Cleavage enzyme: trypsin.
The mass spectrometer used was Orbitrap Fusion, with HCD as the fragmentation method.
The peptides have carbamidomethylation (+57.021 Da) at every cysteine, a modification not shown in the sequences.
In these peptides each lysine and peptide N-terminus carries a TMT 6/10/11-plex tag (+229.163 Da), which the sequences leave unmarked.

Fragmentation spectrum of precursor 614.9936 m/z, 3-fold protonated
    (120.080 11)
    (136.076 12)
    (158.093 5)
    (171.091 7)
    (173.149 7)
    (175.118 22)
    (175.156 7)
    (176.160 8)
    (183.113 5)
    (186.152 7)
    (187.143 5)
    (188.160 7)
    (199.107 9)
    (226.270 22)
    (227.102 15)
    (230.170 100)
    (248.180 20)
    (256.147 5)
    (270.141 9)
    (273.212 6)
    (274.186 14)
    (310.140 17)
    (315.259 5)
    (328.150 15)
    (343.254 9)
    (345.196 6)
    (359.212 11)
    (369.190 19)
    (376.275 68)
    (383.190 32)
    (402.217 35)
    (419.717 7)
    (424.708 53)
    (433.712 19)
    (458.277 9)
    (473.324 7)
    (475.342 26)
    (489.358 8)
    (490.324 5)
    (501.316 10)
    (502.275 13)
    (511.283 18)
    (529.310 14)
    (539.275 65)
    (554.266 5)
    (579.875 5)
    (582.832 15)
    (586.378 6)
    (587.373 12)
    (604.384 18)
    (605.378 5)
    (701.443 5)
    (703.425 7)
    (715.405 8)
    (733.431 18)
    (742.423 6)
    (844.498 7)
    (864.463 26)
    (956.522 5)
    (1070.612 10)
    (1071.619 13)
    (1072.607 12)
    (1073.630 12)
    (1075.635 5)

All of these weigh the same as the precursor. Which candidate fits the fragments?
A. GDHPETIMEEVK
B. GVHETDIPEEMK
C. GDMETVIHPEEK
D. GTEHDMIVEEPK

A. Series b and y, matched ions: 10 for A, 1 for B, 2 for C and 2 for D.

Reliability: 99%
Fragment assignments: y1 = 376.275, y2 = 475.342, y3 = 604.384, y4 = 733.431, y5 = 864.463, b2 = 402.217, b3 = 539.275, b3^2+ = 270.141, b5^2+ = 383.190, b6^2+ = 433.712, y3-H2O = 586.378, b6-H2O^2+ = 424.708, a3 = 511.283, internal PE-CO = 199.107, internal PE = 227.102, internal PET-H2O = 310.140, internal PET = 328.150, intact tag = 230.170